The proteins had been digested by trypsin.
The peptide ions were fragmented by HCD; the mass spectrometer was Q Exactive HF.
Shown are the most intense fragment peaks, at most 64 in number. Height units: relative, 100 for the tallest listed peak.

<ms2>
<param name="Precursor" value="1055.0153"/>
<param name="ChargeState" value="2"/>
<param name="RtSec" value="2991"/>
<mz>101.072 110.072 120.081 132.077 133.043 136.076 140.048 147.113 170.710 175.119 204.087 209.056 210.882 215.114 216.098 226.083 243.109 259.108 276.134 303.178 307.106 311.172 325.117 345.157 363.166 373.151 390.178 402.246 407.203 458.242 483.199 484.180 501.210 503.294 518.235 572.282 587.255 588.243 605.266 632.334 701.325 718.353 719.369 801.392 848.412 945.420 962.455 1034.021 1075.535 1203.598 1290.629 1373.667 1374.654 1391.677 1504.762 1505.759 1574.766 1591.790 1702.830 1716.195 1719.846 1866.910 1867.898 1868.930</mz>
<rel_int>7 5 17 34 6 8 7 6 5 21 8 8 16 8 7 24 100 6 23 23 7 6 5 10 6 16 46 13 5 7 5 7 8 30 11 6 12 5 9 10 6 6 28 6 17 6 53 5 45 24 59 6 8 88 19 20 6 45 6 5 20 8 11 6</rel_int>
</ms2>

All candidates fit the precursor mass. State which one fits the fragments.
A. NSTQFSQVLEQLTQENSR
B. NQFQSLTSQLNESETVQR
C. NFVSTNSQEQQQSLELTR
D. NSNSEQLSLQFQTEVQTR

B, sequence NQFQSLTSQLNESETVQR. The number of matched b and y ions is 1 for A, 21 for B, 1 for C and 3 for D.

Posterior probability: 99%
Assignments: 101.072 immonium Q, 120.081 immonium F, 175.119 y1, 215.114 a2, 216.098 internal QS, 226.083 b2-NH3, 243.109 b2, 276.134 internal QF, 303.178 y2, 345.157 internal FQS-H2O, 363.166 internal FQS, 373.151 b3-NH3, 390.178 b3, 402.246 y3, 501.210 b4-NH3, 503.294 y4, 518.235 b4, 587.255 b5-H2O, 588.243 b5-NH3, 605.266 b5, 632.334 y5, 701.325 b6-NH3, 718.353 b6, 719.369 y6, 801.392 b7-H2O, 848.412 y7, 945.420 y8-NH3, 962.455 y8, 1075.535 y9, 1203.598 y10, 1290.629 y11, 1373.667 y12-H2O, 1374.654 y12-NH3, 1391.677 y12, 1504.762 y13, 1505.759 y13 isotope, 1574.766 y14-NH3, 1591.790 y14, 1702.830 y15-NH3, 1719.846 y15, 1866.910 y16, 1867.898 y16 isotope